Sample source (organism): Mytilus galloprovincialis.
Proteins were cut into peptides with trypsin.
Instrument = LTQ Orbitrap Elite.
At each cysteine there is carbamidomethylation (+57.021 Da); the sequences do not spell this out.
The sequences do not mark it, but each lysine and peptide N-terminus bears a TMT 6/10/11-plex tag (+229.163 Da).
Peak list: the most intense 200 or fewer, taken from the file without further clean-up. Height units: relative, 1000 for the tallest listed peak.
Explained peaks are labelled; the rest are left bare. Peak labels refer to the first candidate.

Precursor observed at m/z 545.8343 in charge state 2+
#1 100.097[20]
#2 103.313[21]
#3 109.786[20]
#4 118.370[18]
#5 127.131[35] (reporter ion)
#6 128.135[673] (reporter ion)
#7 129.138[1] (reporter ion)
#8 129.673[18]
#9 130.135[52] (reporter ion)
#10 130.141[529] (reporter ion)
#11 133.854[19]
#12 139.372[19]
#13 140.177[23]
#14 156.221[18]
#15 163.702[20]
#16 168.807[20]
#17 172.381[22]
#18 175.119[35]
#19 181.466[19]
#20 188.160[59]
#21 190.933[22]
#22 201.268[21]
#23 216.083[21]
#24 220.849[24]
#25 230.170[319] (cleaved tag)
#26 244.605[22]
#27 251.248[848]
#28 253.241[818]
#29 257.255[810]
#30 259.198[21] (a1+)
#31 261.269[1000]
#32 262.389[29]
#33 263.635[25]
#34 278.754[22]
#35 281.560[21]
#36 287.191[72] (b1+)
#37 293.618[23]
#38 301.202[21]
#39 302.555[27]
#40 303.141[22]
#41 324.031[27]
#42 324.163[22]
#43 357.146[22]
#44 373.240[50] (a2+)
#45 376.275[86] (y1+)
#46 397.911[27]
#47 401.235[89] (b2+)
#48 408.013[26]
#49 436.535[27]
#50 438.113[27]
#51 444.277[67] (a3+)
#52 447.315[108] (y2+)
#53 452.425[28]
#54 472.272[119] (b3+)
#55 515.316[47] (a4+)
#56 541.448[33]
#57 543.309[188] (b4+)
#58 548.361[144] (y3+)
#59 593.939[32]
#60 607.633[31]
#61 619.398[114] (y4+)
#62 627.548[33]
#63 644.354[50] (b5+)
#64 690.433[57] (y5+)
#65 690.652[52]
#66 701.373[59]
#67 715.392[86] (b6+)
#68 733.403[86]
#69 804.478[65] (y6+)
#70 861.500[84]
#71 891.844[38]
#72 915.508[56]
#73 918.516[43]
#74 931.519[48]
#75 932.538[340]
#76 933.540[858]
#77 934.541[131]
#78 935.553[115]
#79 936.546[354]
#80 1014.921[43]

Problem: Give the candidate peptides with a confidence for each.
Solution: GNAATAK [99%]

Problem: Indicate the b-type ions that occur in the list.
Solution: b1, b2, b3, b4, b5 and b6.

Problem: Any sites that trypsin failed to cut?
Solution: Count: 0.

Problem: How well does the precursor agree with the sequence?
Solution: From the calculated m/z, 545.8347, an error of -0.7 ppm follows.